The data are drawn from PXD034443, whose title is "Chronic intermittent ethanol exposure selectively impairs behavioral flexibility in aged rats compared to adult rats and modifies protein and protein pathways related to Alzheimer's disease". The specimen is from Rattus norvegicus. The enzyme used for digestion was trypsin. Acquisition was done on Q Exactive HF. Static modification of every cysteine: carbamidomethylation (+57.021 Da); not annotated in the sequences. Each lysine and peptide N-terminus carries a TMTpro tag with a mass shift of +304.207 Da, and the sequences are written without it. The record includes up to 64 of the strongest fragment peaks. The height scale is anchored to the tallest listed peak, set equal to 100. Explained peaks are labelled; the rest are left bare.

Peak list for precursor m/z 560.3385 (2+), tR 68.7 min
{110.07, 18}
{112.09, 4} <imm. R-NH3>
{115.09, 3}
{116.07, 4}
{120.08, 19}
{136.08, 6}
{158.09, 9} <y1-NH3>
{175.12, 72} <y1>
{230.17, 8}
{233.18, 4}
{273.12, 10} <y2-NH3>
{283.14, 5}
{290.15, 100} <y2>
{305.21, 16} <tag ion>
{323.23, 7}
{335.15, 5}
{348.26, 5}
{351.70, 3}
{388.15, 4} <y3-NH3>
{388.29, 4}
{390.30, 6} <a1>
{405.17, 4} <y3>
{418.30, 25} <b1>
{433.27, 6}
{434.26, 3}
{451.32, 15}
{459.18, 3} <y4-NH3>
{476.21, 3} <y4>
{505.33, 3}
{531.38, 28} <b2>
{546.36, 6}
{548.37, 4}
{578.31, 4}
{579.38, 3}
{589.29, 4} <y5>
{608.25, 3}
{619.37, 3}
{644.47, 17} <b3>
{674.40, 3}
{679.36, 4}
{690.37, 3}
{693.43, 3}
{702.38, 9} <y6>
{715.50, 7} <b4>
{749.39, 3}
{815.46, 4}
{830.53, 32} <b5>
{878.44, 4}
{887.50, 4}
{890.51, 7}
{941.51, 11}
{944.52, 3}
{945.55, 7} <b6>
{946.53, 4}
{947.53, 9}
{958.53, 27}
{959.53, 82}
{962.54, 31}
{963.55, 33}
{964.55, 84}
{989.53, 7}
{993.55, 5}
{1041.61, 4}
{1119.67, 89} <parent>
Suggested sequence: LLIADDR (prob. 0.99)
Modified residues: only the fixed ones | Chemical formula: C43[13C]7H87N11[15N]2O15 | Precursor error: +0.4 ppm | Cleavages seen: 6 of 6 | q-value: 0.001 | Observed mass: 1118.662 Da